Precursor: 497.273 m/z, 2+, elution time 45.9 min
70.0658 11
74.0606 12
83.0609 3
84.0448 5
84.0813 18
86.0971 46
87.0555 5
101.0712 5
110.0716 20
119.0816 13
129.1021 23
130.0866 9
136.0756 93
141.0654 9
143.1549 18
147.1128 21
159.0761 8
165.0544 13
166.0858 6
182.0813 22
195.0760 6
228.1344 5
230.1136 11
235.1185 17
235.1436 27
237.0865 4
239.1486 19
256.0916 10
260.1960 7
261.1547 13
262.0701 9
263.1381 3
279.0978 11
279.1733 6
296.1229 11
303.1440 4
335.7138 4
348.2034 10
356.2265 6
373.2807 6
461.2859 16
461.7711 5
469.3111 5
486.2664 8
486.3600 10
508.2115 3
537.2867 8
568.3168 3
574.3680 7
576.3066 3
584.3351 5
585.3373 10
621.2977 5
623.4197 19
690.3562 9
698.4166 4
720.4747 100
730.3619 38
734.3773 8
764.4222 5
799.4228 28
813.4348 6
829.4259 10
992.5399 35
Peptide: TQKQVLNY [99%]
Modified residues: none
Elemental formula: C44H72N12O14
Monoisotopic mass: 992.5291 Da
Cleavages seen: 5 of 7
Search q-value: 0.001
Protein: DNA-directed RNA polymerase I subunit RPA2 (POLR1B, Q9H9Y6)
Protein's organism: Homo sapiens
Matched peaks: 136.08 -> Y immonium; 86.10 -> L/I immonium; 182.08 -> y1; 84.08 -> K-NH3 immonium; 74.06 -> a1; 279.10 -> y2-NH3; 230.11 -> b2; 296.12 -> y2; 585.34 -> b5; 486.27 -> b4; 356.23 -> internal KQV; 87.06 -> N immonium; 469.31 -> internal KQVL; 101.07 -> Q immonium; 764.42 -> y6; 84.04 -> Q-NH3 immonium; 698.42 -> b6; 568.32 -> b5-NH3
Probably mixed in: ASDPHIIIK (2+, m/z 497.29): 147.11 -> y1; 159.08 -> b2; 260.20 -> y2; 373.28 -> y3; 508.21 -> b5; 621.30 -> b6; 623.42 -> y5; 720.47 -> y6; 734.38 -> b7

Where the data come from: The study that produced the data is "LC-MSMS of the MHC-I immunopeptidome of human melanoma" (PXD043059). Taxonomy: Homo sapiens. Digestion enzyme: none used. Mass spectrometer used: orbitrap.